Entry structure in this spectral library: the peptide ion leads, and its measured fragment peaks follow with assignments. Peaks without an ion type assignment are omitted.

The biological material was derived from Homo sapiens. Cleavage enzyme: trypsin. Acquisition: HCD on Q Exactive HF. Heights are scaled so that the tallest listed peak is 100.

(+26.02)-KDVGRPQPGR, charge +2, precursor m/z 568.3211
433.750;100% "y8++"
554.303;36% "y5"
559.805;28% "prec-NH3++"
175.118;19% "y1"
750.398;16% "y7-NH3"
964.493;15% "y9-NH3"
849.467;14% "y8-NH3"
312.166;12% "y3-NH3"
270.144;11% "b2"
329.192;11% "y3"
127.123;11% "a1"
155.117;10% "b1"
491.264;9% "y9++"
582.334;6% "b5"
226.118;6% "internal PQ"
961.518;6% "b9"
313.198;5% "internal VGR"
807.447;4% "b7"
158.092;4% "y1-NH3"
559.313;4% "prec-H2O++"
482.750;4% "y9-NH3++"
565.308;3% "b5-NH3"
253.118;3% "b2-NH3"
933.525;3% "a9"
252.134;3% "b2-H2O"
384.216;3% "y7++"
369.212;3% "b3"
404.226;2% "b7++"
537.277;2% "y5-NH3"
157.108;2% "y1-H2O"
779.451;2% "a7"
790.419;2% "b7-NH3"
341.217;2% "a3"
347.193;2% "y6-NH3++"
554.338;2% "a5"
425.235;2% "y8-NH3++"
277.655;2% "y5++"
215.113;2% "y2-NH3"
Estimated confidence: 90%